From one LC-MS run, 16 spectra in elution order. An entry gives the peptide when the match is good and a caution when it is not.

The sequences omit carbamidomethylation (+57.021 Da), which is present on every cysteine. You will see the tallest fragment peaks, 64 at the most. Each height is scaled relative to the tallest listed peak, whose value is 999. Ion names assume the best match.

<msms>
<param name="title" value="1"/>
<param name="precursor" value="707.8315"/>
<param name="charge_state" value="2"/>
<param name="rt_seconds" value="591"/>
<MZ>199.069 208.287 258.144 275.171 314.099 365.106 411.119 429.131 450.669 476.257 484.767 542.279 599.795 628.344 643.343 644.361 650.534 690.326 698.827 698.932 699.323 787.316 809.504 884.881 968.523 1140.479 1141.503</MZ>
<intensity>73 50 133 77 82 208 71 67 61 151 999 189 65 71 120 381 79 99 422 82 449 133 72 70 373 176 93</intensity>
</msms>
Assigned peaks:
275.171	y2
628.344	y5
968.523	y8
484.767	y8(2+)
542.279	y9(2+)
599.795	y10(2+)
787.316	b7
1140.479	b10
258.144	y2-NH3
476.257	y8-NH3(2+)
199.069	b2-H2O
314.099	b3-H2O
429.131	b4-H2O
698.827	parent-H2O(2+)
699.323	parent-NH3(2+)
Proposed peptide: ESDDPSRPQQQK, fairly high

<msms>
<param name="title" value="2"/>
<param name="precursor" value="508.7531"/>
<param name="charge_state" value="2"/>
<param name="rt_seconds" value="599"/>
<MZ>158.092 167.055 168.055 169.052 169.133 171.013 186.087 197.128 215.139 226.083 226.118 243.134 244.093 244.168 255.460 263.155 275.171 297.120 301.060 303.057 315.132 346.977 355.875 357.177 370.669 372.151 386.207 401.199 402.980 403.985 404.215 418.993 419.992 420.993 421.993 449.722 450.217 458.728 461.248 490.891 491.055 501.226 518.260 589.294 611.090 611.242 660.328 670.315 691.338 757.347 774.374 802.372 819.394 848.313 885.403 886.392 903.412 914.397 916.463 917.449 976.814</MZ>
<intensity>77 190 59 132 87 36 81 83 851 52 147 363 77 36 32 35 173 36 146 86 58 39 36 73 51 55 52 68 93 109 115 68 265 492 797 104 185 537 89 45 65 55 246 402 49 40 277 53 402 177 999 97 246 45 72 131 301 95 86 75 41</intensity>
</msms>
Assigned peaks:
660.328	y5
774.374	y6
903.412	y7
243.134	b2
357.177	b3
158.092	y1-NH3
757.347	y6-NH3
885.403	y7-H2O
886.392	y7-NH3
215.139	a2
Proposed peptide: IENVEQER, fairly high

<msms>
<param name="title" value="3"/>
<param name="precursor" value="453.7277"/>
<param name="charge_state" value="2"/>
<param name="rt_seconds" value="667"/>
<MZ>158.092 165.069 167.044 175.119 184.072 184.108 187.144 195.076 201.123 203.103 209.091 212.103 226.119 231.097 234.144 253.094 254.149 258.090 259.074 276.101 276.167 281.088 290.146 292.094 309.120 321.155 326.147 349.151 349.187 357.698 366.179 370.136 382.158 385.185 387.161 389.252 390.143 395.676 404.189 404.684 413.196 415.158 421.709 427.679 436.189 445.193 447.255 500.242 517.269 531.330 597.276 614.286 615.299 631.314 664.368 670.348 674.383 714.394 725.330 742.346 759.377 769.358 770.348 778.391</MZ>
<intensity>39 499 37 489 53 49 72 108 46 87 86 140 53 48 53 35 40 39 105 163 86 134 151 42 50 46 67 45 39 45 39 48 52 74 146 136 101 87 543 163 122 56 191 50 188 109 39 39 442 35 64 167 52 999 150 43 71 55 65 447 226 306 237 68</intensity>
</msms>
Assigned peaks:
175.119	y1
276.167	y2
389.252	y3
778.391	y6
276.101	b3
390.143	b4
158.092	y1-NH3
714.394	y6-CH4SO
212.103	b3-CH4SO
258.090	b3-H2O
326.147	b4-CH4SO
Proposed peptide: GAM[Oxidation]NQLTR, fairly high

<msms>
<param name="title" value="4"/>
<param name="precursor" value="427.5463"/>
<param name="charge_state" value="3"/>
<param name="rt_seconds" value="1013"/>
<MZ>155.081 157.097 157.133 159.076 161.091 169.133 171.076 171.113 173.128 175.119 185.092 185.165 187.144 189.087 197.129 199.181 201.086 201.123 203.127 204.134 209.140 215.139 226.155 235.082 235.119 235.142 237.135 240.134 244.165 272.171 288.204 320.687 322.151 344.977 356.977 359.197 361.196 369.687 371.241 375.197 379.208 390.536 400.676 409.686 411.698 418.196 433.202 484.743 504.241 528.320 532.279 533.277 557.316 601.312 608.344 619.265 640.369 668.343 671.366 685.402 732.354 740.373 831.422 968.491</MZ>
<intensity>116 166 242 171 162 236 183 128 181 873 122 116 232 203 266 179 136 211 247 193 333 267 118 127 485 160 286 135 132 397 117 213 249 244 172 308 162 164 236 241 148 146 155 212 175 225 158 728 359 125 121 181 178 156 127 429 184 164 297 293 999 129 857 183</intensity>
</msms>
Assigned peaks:
175.119	y1
375.197	y3
504.241	y4
619.265	y5
732.354	y6
831.422	y7
968.491	y8
484.743	y8(2+)
533.277	y9(2+)
322.151	int. SPH
Proposed peptide: GASPHVLDEAER, high

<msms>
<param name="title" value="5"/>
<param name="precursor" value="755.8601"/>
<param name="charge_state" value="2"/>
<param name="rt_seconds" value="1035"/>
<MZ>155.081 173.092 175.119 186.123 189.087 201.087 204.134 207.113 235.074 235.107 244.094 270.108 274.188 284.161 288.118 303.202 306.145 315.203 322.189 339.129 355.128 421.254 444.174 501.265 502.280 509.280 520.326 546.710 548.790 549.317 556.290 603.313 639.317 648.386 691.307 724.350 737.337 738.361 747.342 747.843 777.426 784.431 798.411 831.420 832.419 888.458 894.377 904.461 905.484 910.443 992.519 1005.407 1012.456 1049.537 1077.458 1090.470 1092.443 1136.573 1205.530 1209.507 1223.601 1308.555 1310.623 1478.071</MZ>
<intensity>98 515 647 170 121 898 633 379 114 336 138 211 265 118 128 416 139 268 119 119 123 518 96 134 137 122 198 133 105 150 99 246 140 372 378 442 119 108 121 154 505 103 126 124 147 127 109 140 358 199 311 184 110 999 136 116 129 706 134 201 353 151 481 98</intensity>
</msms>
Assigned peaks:
175.119	y1
274.188	y2
421.254	y3
520.326	y4
648.386	y5
777.426	y6
905.484	y7
992.519	y8
1049.537	y9
1136.573	y10
1223.601	y11
1310.623	y12
201.087	b2
288.118	b3
1090.470	b11
888.458	y7-NH3
270.108	b3-H2O
444.174	b5-H2O
173.092	a2
747.342	parent-NH3(2+)
747.843	parent-NH3(2+) M+1
Proposed peptide: AESSSGSQEQVFVR, high

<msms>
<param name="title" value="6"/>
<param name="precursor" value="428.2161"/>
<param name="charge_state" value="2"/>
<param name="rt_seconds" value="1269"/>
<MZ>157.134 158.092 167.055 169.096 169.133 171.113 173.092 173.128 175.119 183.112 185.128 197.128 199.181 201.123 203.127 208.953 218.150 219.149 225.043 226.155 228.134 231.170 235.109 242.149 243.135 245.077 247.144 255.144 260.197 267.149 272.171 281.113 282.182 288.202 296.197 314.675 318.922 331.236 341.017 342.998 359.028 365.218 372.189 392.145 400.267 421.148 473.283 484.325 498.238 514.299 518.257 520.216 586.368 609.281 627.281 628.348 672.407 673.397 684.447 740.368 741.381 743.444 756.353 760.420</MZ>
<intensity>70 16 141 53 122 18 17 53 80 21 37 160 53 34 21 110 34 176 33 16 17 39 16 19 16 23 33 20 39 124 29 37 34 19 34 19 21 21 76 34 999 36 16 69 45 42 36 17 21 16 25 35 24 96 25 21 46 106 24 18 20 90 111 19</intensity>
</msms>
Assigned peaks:
218.150	y2
365.218	y3
609.281	y5
756.353	y6
247.144	b2
201.123	y2-NH3
219.149	a2
Proposed peptide: VFEDFAK, medium

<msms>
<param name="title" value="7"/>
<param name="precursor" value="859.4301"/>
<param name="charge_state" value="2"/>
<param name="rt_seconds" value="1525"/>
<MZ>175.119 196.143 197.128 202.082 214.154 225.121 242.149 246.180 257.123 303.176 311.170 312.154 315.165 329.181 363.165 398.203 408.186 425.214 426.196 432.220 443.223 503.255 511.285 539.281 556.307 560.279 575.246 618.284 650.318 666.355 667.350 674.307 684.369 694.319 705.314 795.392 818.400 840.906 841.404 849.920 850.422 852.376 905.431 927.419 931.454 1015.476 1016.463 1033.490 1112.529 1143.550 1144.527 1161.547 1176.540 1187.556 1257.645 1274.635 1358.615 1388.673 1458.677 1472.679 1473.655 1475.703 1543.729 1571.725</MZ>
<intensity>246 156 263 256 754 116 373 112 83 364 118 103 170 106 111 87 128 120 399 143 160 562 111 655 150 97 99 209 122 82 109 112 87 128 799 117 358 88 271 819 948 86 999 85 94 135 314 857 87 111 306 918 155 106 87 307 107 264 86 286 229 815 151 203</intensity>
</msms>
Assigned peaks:
175.119	y1
303.176	y2
432.220	y3
503.255	y4
618.284	y5
705.314	y6
818.400	y7
905.431	y8
1033.490	y9
1161.547	y10
1274.635	y11
1388.673	y12
1475.703	y13
242.149	b2
329.181	b3
443.223	b4
556.307	b5
684.369	b6
1015.476	y9-H2O
1016.463	y9-NH3
1144.527	y10-NH3
1458.677	y13-NH3
225.121	b2-NH3
311.170	b3-H2O
312.154	b3-NH3
425.214	b4-H2O
426.196	b4-NH3
539.281	b5-NH3
666.355	b6-H2O
795.392	b7-NH3
214.154	a2
849.920	parent-H2O(2+)
850.422	parent-NH3(2+)
202.082	int. SN
257.123	int. QQ
315.165	int. ISN
Proposed peptide: QISNLQQSISDAEQR with an M+1 precursor, fairly high

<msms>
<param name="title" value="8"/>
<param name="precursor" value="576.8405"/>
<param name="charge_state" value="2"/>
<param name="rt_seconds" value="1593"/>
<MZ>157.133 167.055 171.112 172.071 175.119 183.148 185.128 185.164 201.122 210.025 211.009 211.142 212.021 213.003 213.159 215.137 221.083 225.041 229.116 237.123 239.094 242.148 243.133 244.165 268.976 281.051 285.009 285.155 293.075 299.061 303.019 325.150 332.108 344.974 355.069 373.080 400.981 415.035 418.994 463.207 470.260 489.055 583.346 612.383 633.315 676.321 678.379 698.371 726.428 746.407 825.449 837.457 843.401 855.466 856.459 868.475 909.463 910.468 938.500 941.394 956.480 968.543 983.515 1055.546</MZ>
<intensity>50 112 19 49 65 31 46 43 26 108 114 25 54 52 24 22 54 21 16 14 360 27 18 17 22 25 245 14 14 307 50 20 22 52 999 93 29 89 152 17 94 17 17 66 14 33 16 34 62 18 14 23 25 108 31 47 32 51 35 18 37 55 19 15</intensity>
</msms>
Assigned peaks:
175.119	y1
612.383	y5
726.428	y6
855.466	y7
968.543	y8
185.128	b2
837.457	y7-H2O
157.133	a2
Proposed peptide: ALIENPNLIR, fairly high
Looks chimeric with: VATGFTYLGPK (2+), giving b2 171.112, y2 244.165, y6 678.379, y7 825.449, b9 910.468, y9 983.515

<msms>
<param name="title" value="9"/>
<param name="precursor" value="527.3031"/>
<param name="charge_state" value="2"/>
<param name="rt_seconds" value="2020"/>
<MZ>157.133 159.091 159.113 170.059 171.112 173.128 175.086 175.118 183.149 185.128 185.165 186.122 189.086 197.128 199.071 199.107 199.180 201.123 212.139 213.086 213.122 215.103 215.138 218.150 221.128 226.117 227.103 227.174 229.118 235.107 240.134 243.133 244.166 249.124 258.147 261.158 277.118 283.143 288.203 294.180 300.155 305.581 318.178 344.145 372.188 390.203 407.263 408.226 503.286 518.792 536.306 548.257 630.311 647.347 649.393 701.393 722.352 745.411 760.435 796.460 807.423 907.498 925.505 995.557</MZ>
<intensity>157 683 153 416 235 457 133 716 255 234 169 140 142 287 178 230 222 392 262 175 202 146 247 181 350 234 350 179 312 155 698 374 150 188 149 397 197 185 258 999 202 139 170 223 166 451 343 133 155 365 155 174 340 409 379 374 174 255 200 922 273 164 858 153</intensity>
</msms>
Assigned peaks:
294.180	y2
407.263	y3
536.306	y4
649.393	y5
796.460	y6
925.505	y7
258.147	b2
647.347	b5
760.435	b6
907.498	b7
240.134	b2-H2O
630.311	b5-NH3
518.792	parent-NH3(2+)
390.203	int. EFI
503.286	int. FIEI
Proposed peptide: KEFIEIFK, low; else KEFLEIFK, low
I/L variants: identical fragment masses.

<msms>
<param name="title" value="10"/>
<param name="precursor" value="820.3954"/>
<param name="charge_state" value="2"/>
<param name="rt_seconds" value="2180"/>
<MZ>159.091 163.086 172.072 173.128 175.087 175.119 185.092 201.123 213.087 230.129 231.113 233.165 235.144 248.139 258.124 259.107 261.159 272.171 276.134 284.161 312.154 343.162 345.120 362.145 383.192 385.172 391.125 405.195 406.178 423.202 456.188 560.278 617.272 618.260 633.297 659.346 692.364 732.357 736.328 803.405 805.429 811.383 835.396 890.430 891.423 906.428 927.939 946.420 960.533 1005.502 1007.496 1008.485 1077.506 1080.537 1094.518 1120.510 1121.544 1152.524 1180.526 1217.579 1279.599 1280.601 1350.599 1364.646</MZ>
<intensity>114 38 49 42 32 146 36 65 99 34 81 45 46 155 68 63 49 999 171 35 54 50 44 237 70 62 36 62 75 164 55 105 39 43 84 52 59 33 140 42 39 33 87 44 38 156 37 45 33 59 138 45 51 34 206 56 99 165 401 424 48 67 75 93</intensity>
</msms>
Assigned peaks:
175.119	y1
272.171	y2
736.328	y6
835.396	y7
906.428	y8
1005.502	y9
1217.579	y11
1364.646	y12
276.134	b2
423.202	b3
258.124	b2-H2O
259.107	b2-NH3
405.195	b3-H2O
406.178	b3-NH3
617.272	b5-H2O
618.260	b5-NH3
1350.599	b12-H2O
248.139	a2
811.383	parent-H2O(2+)
185.092	int. PD-CO
213.087	int. PD
312.154	int. PDV
383.192	int. PDVA
Proposed peptide: QFFPDVAVGYEDPR, high

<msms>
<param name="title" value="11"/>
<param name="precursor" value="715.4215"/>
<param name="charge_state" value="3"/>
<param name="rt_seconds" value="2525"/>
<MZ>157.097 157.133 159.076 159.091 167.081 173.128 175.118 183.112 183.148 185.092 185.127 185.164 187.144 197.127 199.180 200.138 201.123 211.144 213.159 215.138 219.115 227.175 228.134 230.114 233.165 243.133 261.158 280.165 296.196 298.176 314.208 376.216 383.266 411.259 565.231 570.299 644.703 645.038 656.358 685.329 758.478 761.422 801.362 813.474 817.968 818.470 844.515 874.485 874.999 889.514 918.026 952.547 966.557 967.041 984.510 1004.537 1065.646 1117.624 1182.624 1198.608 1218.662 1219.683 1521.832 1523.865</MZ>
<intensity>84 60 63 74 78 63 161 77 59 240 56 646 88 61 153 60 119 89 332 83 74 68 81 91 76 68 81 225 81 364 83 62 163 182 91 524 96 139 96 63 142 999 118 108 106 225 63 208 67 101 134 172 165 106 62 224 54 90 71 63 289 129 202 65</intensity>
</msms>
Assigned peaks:
175.118	y1
570.299	y5
685.329	y6
1198.608	y11
656.358	y12(2+)
1521.832	y14
761.422	y14(2+)
817.968	y15(2+)
918.026	y17(2+)
966.557	y18(2+)
644.703	y18(3+)
213.159	b2
185.164	a2
280.165	int. LPS-H2O
298.176	int. LPS
411.259	int. LPSI
645.038	y18(3+) M+1
Proposed peptide: VLPSIIPILSQGLKDPNPSR, fairly high
Looks chimeric with: VITLDMGLLVAGTK (2+), giving b3 314.208, y4 376.216, y8 758.478, y9 889.514, y10 1004.537, y11 1117.624

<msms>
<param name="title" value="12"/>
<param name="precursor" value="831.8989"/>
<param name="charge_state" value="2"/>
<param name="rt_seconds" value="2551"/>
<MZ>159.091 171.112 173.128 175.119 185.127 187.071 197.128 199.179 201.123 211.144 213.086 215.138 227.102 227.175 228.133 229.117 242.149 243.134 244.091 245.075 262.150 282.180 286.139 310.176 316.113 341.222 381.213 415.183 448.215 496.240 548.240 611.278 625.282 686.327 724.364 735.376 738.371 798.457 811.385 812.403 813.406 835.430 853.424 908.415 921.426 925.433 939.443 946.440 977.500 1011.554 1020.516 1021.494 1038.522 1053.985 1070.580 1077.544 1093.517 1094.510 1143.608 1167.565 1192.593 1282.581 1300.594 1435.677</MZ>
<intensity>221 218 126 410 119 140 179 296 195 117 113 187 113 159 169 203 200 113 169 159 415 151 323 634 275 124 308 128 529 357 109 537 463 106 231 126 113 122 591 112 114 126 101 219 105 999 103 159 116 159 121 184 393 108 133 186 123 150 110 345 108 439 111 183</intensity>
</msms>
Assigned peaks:
175.119	y1
262.150	y2
448.215	y4
611.278	y5
724.364	y6
925.433	y8
1038.522	y9
1167.565	y10
1282.581	y11
310.176	b3
381.213	b4
496.240	b5
625.282	b6
738.371	b7
939.443	b9
908.415	y8-NH3
1020.516	y9-H2O
1021.494	y9-NH3
1435.677	y13-NH3
921.426	b9-H2O
282.180	a3
171.112	int. VA
173.128	int. SL-CO
187.071	int. AD
201.123	int. SL
215.138	int. EL-CO
228.133	int. LN
243.134	int. EL
245.075	int. DE
286.139	int. VAD
316.113	int. ADE
415.183	int. VADE
Proposed peptide: [Gln->pyro-Glu]-QVVADELNSLYGESR, high

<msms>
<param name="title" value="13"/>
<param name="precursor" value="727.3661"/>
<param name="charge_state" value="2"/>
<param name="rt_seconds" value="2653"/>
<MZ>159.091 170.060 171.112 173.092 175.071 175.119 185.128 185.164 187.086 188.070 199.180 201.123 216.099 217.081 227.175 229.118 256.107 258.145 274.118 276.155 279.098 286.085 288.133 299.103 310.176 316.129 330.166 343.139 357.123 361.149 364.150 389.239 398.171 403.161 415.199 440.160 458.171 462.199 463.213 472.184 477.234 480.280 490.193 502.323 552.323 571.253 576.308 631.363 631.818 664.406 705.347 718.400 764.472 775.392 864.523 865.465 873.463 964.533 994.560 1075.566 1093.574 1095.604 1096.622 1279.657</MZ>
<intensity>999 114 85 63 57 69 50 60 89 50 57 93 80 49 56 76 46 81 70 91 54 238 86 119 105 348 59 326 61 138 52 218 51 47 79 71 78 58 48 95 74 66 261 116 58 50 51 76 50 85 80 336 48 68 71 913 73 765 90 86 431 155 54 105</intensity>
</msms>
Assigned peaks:
276.155	y2
389.239	y3
502.323	y4
631.363	y5
718.400	y6
865.465	y7
964.533	y8
1093.574	y9
1279.657	y10
175.071	b2
361.149	b3
490.193	b4
258.145	y2-H2O
1075.566	y9-H2O
631.818	y10-NH3(2+)
343.139	b3-H2O
472.184	b4-H2O
571.253	b5-H2O
462.199	a4
199.180	int. IL-CO
201.123	int. EV-CO
217.081	int. SE
227.175	int. IL
229.118	int. EV
256.107	int. SW-H2O
274.118	int. SW
288.133	int. WE-CO
316.129	int. WE
330.166	int. SEI
364.150	int. FSE
403.161	int. SWE
415.199	int. WEV
477.234	int. FSEI
159.091	immonium W
Proposed peptide: SSWEVFSEILEK, high

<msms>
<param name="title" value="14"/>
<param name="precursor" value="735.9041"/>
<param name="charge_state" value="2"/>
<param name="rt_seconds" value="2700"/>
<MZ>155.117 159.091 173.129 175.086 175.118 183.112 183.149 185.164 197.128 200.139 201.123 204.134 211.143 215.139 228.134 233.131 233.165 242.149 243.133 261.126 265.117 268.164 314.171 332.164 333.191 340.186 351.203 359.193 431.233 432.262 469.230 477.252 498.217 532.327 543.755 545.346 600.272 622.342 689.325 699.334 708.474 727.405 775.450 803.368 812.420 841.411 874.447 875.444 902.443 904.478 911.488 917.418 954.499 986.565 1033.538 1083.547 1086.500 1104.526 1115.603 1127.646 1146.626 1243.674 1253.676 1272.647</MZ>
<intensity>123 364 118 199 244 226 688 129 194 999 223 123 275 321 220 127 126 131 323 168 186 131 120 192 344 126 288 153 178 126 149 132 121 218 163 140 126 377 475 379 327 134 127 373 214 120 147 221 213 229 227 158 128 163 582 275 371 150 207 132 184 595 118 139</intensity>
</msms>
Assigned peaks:
333.191	y2
432.262	y3
545.346	y4
775.450	y6
1033.538	y8
1146.626	y9
1243.674	y10
622.342	y10(2+)
228.134	b2
200.139	a2
340.186	int. PIE
469.230	int. PIEE
600.272	int. PIEEM
699.334	int. PIEEMV
159.091	immonium W
Proposed peptide: NIPIEEMVIVWK, high

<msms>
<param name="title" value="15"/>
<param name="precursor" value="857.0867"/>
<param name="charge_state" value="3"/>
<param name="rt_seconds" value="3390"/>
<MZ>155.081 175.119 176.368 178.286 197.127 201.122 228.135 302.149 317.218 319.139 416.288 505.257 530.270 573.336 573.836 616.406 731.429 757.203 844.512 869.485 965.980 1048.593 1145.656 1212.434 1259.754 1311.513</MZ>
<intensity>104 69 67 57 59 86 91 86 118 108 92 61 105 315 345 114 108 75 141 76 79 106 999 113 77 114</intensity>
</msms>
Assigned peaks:
317.218	y3
416.288	y4
616.406	y6
731.429	y7
844.512	y8
1048.593	y10
1145.656	y11
573.336	y11(2+)
319.139	b3
1212.434	b11
1311.513	b12
155.081	int. PG
201.122	int. SI
302.149	int. PGF
573.836	y11(2+) M+1
Proposed peptide: GFNFDTEDGDNVLPGFLDSIVGIK, fairly high

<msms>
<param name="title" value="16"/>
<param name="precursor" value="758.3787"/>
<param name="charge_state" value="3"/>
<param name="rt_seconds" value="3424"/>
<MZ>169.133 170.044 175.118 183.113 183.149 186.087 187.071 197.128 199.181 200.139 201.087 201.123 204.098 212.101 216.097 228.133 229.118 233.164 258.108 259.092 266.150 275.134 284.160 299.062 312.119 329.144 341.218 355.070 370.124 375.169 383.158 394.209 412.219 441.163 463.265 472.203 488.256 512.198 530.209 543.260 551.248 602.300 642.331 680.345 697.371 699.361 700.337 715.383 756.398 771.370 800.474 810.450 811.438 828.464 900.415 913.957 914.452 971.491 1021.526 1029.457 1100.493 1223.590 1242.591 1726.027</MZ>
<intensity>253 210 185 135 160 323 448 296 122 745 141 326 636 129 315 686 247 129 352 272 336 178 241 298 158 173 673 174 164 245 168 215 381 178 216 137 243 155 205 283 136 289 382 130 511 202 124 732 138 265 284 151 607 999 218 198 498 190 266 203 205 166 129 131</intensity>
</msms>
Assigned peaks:
204.098	y2
275.134	y3
228.133	b2
341.218	b3
602.300	b5
715.383	b6
828.464	b7
186.087	y2-H2O
187.071	y2-NH3
258.108	y3-NH3
329.144	y4-NH3
697.371	b6-H2O
810.450	b7-H2O
811.438	b7-NH3
200.139	a2
800.474	a7
266.150	int. PVS-H2O
284.160	int. PVS
375.169	int. ICT
412.219	int. PVSQ
488.256	int. LICT
543.260	int. PVSQM
642.331	int. PVSQMV
Proposed peptide: NLICTLLPVSQMVEEEAAANA, fairly high

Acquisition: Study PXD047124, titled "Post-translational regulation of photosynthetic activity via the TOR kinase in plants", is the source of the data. Sample organism: Nicotiana benthamiana. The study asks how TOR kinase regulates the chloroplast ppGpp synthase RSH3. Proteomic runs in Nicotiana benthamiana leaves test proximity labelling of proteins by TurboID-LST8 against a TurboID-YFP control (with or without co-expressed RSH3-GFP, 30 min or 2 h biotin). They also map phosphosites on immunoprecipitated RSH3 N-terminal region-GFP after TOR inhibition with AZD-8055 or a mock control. Experimental condition: material: leaf; treatment: biotin labelling; time: 2 h; extract: streptavidin enrichment of biotinylated proteins. Peptides were produced with trypsin as the protease. Instrument: Q Exactive (fragmentation by HCD).